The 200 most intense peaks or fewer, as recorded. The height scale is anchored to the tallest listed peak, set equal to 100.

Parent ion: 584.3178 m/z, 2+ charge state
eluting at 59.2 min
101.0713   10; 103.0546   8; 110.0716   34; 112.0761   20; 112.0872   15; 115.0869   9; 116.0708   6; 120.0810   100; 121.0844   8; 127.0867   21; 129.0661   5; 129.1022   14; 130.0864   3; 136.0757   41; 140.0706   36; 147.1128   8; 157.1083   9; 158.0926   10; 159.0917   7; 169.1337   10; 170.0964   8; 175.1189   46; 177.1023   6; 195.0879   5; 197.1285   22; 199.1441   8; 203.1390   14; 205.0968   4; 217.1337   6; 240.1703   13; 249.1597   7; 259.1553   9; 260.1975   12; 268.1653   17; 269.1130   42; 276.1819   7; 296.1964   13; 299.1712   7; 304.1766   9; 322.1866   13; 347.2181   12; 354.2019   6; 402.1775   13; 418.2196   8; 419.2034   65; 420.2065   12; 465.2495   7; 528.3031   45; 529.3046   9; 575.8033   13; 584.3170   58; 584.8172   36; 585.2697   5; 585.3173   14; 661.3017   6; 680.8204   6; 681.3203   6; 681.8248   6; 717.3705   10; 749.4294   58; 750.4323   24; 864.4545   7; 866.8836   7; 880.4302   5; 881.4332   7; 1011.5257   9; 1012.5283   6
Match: RFN[Deamidated]GLQYLR (99%)
Modifications: deamidation on N3 | Formula: C53H82N16O14 | Calculated mass: 1166.6196 Da | Precursor error: +1.2 ppm | Backbone bonds with an ion: 6 of 8 | Observed mass: 1166.621 Da
Matched peaks: 101.0713 = imm. Q, 112.0872 = imm. R-NH3, 120.0810 = imm. F, 121.0844 = imm. F isotope, 136.0757 = imm. Y, 157.1083 = y1-H2O, 158.0926 = y1-NH3, 175.1189 = y1, 276.1819 = a2, 299.1712 = internal GLQ, 304.1766 = b2, 402.1775 = b3-NH3, 419.2034 = b3, 420.2065 = b3 isotope, 575.8033 = precursor-NH3^2, 584.3170 = precursor^2, 584.8172 = precursor^2 isotope, 585.3173 = precursor^2 2nd isotope, 717.3705 = b6, 749.4294 = y6, 750.4323 = y6 isotope, 864.4545 = y7, 880.4302 = b7, 1011.5257 = y8, 1012.5283 = y8 isotope

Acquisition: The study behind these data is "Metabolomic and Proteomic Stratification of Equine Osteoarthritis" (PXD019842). The sample derives from Equus caballus. Conditions of this sample: material: synovial fluid; extract: ProteoMiner depleted. Proteins were digested with trypsin. Data acquired on Q Exactive.